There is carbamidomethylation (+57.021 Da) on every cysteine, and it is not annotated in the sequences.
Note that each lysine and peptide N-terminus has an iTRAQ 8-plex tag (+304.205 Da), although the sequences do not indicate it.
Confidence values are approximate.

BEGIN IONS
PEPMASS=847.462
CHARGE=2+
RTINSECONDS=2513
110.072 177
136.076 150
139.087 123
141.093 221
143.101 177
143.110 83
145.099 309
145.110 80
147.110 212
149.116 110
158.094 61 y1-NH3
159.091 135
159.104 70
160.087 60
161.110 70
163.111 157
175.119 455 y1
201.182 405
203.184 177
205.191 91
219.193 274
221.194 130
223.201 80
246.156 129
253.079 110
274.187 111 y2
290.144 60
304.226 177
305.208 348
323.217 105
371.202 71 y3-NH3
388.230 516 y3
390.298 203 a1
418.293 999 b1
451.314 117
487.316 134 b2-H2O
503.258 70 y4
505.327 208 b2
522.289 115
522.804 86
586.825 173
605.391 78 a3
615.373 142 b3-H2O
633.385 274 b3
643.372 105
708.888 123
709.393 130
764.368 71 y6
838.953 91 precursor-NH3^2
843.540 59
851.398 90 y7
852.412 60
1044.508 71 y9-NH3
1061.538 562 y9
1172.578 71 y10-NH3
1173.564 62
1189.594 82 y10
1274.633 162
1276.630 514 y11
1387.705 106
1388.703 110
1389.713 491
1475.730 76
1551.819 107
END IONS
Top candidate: LSQPLSFNDNVR (prob. 99%)
Formula: C67[13C]7H120N21[15N]O23
Calculated monoisotopic mass: 1692.9102 Da
Intensity explained: 44%
Cleavages seen: 9 of 11
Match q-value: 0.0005
Measured neutral mass: 1692.909 Da

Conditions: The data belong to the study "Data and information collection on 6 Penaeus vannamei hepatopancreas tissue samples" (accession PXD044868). The sample was prepared from Penaeus vannamei. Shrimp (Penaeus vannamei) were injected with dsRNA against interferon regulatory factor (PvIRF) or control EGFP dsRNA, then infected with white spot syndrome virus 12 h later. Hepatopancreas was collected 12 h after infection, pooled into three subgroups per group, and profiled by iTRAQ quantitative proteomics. Sample conditions: material: hepatopancreas; treatment: white spot syndrome virus infection; time: 12 h post infection. Digest: trypsin. The instrument was Q Exactive HF.